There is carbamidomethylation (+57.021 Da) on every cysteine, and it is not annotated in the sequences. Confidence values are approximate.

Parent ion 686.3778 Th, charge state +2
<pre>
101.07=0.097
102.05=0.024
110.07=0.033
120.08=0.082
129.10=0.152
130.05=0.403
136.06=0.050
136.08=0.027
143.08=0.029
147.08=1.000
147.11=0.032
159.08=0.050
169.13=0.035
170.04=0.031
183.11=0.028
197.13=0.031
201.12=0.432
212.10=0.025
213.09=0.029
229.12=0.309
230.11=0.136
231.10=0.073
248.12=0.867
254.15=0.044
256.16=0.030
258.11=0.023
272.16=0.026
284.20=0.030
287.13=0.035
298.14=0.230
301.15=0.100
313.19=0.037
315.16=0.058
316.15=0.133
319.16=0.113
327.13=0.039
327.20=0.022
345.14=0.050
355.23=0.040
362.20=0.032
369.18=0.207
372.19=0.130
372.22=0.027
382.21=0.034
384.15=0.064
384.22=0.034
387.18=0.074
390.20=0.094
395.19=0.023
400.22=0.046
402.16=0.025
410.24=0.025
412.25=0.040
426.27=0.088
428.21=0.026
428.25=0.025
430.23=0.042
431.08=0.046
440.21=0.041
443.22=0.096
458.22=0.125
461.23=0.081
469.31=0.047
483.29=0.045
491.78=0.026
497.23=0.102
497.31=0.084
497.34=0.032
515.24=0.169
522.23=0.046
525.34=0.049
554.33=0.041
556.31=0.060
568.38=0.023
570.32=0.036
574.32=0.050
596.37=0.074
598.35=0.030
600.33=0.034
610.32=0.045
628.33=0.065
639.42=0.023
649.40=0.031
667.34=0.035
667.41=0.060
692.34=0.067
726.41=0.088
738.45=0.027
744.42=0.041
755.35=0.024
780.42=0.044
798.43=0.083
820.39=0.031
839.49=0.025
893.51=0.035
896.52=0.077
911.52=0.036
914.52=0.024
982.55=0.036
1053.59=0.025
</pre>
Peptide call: DLSAAGIGLLAAATQ, 99%
Elemental formula: C59H102N16O21 | Monoisotopic mass: 1370.7405 Da | Mass error: +0.4 ppm | Share of listed intensity explained: 76% | Cleavages seen: 12 of 14 | Protein: Matrin-3 (MATR3, P43243) | Protein positions: 20-34 | Measured neutral mass: 1370.741 Da | Stretches of unproven order: D1-L2, G8-L9
Fragment assignments:
ion	m/z
y1	147.08
y2	248.12
y3	319.16
y4	390.20
y5	461.23
y6	574.32
y8	744.42
y10	914.52
b2	229.12
b3	316.15
b4	387.18
b5	458.22
b6	515.24
b7	628.33
b9	798.43
b10	911.52
b11	982.55
b12	1053.59
y1-NH3	130.05
y2-H2O	230.11
y2-NH3	231.10
y3-H2O	301.15
y4-H2O	372.19
y5-H2O	443.22
y6-H2O	556.31
y8-H2O	726.41
y9-H2O	839.49
y10-H2O	896.52
b3-H2O	298.14
b4-H2O	369.18
b5-H2O	440.21
b6-H2O	497.23
b7-H2O	610.32
b8-H2O	667.34
b9-H2O	780.42
b10-H2O	893.51
a2	201.12
a5	430.23
a7	600.33
int AA	143.08
int SA	159.08
int LSA-H2O	254.15
int LAA	256.16
int LSA	272.16
int IGL	284.20
int SAAG	287.13
int AAGI	313.19
int AAAT	315.16
int LAAA	327.20
int GLLA	355.23
imm Q	101.07

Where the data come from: Organism(s): Homo sapiens. Sample details: strain: K562; material: nuclei; treatment: UV crosslinking; dose: 0.4 J/cm2 UVC; extract: serial poly(A) RNA interactome capture; method: nanoLC-MS/MS Q Exactive Plus, data-dependent; fraction: strong anion exchange pH 11. Fragmentation = HCD.